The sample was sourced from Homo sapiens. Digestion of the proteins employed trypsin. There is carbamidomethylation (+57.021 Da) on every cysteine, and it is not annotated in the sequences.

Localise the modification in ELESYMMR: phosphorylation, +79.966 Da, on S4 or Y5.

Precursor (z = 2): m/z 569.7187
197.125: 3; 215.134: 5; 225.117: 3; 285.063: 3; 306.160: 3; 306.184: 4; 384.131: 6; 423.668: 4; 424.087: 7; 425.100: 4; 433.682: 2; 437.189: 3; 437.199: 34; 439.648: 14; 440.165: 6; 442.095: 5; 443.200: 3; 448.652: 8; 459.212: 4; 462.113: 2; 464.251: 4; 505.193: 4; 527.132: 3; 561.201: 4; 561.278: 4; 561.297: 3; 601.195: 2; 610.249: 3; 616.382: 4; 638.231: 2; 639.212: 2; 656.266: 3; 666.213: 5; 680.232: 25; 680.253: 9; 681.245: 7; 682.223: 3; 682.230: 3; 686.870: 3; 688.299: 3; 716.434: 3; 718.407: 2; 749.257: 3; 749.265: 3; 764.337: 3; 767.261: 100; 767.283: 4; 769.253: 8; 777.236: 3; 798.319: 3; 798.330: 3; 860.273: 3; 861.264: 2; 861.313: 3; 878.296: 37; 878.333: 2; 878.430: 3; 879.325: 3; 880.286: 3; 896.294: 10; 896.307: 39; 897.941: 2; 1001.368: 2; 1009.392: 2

b4 at 459.212 and y4 at 680.232: consistent with Y5, not with S4. The peptide is ELESY(+79.97)MMR, with the modification on Y5.

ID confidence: 99%
What each peak is:
- 767.261: y5
- 896.307: y6
- 878.296: y6-H2O
- 437.199: y3
- 680.232: y4
- 439.648: y6-H2O 2+
- 448.652: y6 2+
- 384.131: y5 2+
- 505.193: y7 2+
- 561.201: parent-NH3 2+
- 459.212: b4
- 306.160: y2
- 749.257: y5-H2O
- 1009.392: y7
- 462.113: int(SY(+79.97)M)